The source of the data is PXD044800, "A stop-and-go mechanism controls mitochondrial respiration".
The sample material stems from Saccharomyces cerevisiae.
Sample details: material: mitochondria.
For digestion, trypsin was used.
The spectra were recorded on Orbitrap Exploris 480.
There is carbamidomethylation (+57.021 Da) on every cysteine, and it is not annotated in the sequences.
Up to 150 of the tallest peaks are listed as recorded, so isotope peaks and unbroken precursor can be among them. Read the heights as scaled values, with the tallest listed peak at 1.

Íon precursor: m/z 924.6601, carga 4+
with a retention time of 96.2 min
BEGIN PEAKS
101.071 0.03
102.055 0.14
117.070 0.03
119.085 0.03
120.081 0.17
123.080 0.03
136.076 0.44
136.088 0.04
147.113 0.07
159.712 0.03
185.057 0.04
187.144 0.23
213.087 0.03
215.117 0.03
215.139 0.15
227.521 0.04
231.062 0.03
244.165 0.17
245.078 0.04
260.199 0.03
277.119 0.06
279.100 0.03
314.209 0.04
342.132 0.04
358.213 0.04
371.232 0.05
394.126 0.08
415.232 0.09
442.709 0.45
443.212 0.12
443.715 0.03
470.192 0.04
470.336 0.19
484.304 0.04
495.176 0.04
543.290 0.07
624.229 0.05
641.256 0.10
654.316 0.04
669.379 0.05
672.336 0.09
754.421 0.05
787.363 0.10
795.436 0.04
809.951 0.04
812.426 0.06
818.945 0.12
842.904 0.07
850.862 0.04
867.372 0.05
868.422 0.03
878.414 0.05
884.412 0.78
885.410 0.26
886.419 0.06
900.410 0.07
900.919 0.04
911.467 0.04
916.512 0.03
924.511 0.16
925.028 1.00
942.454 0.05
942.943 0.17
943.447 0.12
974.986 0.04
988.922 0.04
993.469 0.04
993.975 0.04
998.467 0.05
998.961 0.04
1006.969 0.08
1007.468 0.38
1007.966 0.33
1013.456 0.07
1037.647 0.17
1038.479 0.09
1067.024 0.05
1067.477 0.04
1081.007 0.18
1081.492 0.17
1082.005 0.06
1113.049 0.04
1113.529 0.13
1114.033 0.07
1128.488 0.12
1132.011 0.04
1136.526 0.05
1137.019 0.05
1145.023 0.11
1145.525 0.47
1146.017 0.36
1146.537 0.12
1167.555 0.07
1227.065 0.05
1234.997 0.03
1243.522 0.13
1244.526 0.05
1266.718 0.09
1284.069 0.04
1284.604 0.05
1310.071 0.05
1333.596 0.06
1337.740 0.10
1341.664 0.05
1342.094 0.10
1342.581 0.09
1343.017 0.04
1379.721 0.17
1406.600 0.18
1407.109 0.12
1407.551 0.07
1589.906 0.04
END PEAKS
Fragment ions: 147.11 y1, 244.17 y2, 358.21 y3, 415.23 y4, 543.29 y5, 672.34 y6, 787.36 y7, 884.41 y8, 442.71 y8^2, 1013.46 y9, 1128.49 y10, 1243.52 y11, 215.14 b2, 314.21 b3, 371.23 b4, 795.44 b8, 1167.56 b11, 842.90 b15^2, 878.41 b16^2, 942.94 b17^2, 1007.47 b18^2, 1081.01 b19^2, 1145.53 b20^2, 1227.07 b21^2, 1342.09 b23^2, 1406.60 b24^2, 654.32 y6-H2O, 867.37 y8-NH3, 998.47 b18-H2O^2, 1136.53 b20-H2O^2, 187.14 a2, 213.09 int PD, 231.06 int DD, 245.08 int DE, 277.12 int EF, 279.10 int YD, 342.13 int DEP, 394.13 int YDD, 470.19 int PDEQ, 641.26 int PDEQGN, 101.07 immonium Q, 102.06 immonium E, 120.08 immonium F, 136.08 immonium Y, 443.21 y8^2 iso1, 443.72 y8^2 iso2, 885.41 y8 iso1, 886.42 y8 iso2, 943.45 b17^2 iso1, 998.96 b18-H2O^2 iso1, 1007.97 b18^2 iso1, 1137.02 b20-H2O^2 iso1, 1146.02 b20^2 iso1, 1244.53 y11 iso1, 1407.11 b24^2 iso1
Candidate peptides: {"TLVGVSHTNEEVRN[+0.9840]M[+15.9949]AEEFEYDDEPDEQGNPK": 0.70, "TLVGVSHTN[+0.9840]EEVRNM[+15.9949]AEEFEYDDEPDEQGNPK": 0.15}
Organism: Saccharomyces cerevisiae
Measured neutral mass: 3694.611 Da